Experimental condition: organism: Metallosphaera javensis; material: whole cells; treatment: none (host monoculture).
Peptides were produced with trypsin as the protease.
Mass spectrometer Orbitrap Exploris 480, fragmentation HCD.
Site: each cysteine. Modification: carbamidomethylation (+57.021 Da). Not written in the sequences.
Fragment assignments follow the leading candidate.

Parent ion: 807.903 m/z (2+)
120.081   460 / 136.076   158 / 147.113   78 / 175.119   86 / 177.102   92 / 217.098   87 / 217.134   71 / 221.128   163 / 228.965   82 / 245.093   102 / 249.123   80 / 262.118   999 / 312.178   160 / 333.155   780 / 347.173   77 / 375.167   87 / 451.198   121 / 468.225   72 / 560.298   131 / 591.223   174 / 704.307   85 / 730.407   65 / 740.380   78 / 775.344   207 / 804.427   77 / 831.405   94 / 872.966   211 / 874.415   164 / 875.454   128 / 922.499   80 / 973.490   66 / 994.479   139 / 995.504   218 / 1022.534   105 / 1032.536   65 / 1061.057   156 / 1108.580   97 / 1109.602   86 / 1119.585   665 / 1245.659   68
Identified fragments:
ion	m/z
F immonium	120.081
Y immonium	136.076
y1	147.113
b2-NH3	245.093
b2	262.118
b3	333.155
y10(2+)	560.298
PFACD internal	591.223
PFACDL internal	704.307
y7	804.427
y9	1022.534
y10	1119.585
Possible identities:
1) FNAYPFACDLAVVK (confidence 0.99)
PTMs: only the fixed ones; Formula: C76H111N17O20S; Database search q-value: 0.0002